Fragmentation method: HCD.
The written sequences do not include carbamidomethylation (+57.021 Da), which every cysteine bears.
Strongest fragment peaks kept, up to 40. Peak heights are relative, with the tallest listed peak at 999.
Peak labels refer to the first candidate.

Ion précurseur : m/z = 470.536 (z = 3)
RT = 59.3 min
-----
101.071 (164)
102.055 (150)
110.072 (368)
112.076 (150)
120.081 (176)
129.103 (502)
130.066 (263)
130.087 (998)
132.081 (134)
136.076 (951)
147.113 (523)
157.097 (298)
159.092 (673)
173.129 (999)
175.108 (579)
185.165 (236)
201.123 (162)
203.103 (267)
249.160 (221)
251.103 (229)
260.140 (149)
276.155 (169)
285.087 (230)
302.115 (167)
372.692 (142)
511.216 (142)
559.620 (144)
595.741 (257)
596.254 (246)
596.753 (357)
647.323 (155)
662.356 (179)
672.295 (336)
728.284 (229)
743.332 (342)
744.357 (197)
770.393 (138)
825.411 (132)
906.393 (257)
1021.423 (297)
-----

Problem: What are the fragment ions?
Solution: y1 +K at 147.113; y2 +E at 276.155; y6 at 672.295; y7 +A at 743.332; y8 +Y at 906.393; y9 +D at 1021.423; y9++ at 511.216; b2 +TT at 203.103; y1-H2O at 129.103; y1-NH3 at 130.087; y10-NH3++ at 595.741; a2 at 175.108; internal WD at 302.115; Imm-E at 102.055; Imm-H at 110.072; Imm-Y at 136.076; Imm-W at 159.092

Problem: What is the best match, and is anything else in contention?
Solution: TTWDYASDHGEK
Probability: 0.90
Could also be: none

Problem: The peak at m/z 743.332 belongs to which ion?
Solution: m/z: 743.332 | Ion: y7 | Description: the last 7 residues (ASDHGEK), charge 1+